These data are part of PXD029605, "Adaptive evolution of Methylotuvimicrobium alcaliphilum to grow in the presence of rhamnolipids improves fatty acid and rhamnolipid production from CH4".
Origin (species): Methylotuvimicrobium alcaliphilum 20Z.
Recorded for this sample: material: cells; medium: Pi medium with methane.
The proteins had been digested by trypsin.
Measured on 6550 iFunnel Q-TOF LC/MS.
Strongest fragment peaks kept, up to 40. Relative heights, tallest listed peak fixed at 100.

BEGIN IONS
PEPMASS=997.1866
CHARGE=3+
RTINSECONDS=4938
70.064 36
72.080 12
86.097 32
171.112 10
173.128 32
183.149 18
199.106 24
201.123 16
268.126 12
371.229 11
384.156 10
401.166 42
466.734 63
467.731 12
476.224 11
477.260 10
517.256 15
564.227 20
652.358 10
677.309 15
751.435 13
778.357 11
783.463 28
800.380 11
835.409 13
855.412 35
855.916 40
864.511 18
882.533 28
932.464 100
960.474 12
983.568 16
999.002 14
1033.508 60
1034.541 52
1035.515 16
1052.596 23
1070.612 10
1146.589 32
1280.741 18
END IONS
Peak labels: y3 (476.22), y6 (835.41), y7 (932.46), y7^2 (466.73), y8 (1033.51), y8^2 (517.26), y9 (1146.59), y14^2 (855.41), y16^2 (960.47), b2 (201.12), b4 (371.23), b8 (783.46), b9 (882.53), b10 (983.57), b11 (1070.61), b13 (1280.74), b7-H2O (652.36), b9-H2O (864.51), b11-H2O (1052.60), a2 (173.13), int IG (171.11), int PT (199.11), int PTSD (401.17), int PTSDY (564.23), int PTSDYI (677.31), imm P (70.06), imm V (72.08), imm L/I (86.10), y14^2 M+1 (855.92)
Leading candidate: TVIGVAELVTSPIPTSDYITPPYVWDR
Conf.: good
Also possible: none
Elemental formula: C139H213N31O42; Mass error: -3.5 ppm; Backbone bonds with an ion: 12 of 26; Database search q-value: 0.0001; Species: Methylotuvimicrobium alcaliphilum; Neutral mass: 2988.538 Da